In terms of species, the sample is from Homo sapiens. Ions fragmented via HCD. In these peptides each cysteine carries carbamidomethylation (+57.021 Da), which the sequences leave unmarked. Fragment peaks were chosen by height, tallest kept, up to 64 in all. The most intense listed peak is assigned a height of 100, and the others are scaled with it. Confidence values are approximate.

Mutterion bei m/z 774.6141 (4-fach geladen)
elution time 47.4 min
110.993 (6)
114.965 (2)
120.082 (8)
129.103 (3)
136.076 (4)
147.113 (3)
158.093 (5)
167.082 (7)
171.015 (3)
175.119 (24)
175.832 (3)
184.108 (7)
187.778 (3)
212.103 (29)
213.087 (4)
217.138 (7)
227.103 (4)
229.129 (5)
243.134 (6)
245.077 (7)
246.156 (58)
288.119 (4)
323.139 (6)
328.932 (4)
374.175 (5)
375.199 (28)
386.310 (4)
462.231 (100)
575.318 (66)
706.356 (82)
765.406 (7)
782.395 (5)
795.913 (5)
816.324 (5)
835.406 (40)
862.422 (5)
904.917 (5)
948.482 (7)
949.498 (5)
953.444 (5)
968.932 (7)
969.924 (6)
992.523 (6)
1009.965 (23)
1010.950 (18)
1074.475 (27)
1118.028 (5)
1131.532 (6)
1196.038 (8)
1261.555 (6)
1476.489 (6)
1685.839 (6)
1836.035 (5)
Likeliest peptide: PNPETKPARPDPIDMDEDELEMLSEAR [high]
Precursor error: +1.6 ppm
Intensity explained: 74%
Backbone bonds with an ion: 10 of 26
Protein match: Cell division cycle 5-like protein (CDC5L, Q99459)
Species: Homo sapiens
Fragment assignments:
175.119 → y(1)
246.156 → y(2)
375.199 → y(3)
462.231 → y(4)
575.318 → y(5)
706.356 → y(6)
835.406 → y(7)
948.482 → y(8)
212.103 → b(2)
1009.965 → b(18) 2+
1074.475 → b(19) 2+
158.093 → y(1)-NH3
229.129 → y(2)-NH3
184.108 → a(2)
213.087 → int PD
227.103 → int PE
243.134 → int EL
245.077 → int DE
288.119 → int SEA
374.175 → int LEM